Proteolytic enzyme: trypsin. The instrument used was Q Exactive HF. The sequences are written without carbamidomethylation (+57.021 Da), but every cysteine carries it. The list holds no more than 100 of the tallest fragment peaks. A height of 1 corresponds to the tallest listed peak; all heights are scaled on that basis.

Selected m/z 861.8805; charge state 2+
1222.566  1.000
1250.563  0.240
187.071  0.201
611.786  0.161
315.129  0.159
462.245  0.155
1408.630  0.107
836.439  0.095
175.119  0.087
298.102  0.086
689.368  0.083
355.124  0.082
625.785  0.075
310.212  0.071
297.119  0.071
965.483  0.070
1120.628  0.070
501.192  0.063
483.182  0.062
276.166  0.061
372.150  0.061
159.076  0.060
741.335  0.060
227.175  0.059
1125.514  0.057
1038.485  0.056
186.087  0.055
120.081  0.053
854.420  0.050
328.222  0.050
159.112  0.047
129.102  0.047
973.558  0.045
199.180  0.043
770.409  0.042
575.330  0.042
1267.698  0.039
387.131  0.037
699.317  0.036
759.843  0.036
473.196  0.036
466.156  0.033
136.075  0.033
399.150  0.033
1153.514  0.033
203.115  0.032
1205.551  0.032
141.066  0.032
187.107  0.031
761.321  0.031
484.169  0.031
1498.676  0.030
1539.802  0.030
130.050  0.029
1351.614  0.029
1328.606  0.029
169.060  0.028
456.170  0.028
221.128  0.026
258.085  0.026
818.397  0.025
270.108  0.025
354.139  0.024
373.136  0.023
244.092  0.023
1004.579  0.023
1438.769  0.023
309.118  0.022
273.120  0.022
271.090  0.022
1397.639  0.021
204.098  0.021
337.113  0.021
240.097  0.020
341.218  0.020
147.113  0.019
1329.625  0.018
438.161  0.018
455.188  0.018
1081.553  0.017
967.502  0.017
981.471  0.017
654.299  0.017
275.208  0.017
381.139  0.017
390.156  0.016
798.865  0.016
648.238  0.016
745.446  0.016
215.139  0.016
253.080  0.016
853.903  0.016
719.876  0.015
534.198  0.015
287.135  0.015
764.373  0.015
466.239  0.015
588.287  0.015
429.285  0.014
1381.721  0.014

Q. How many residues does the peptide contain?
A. Peptide length = 14 residues.

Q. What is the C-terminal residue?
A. Arginine [R].

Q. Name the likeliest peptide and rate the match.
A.
1. GEQGEPCEFNIWTR	0.99

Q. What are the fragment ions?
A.
y9	1222.566
b2	187.071
y9²⁺	611.786
b3	315.129
y3	462.245
y11	1408.630
y6	836.439
y1	175.119
b3-NH3	298.102
y5	689.368
b4-NH3	355.124
b3-H2O	297.119
y7	965.483
b5	501.192
b5-H2O	483.182
y2	276.166
b4	372.150
a2	159.076
y8	1125.514
QG internal	186.087
imm(F)	120.081
y4	575.330
EPC internal	387.131
y12-H2O²⁺	759.843
a5	473.196
b5-NH3	484.169
y10	1351.614
b2-H2O	169.060
b4-H2O	354.139
PCEF internal	534.198
a3	287.135
Further peaks fit a co-eluting peptide: VFM(+15.99)SCNLISGMYQR (2+, m/z 861.39): y3 466.239, y5 654.299, y6 741.335, y7 854.420, y8 967.502, y11 1328.606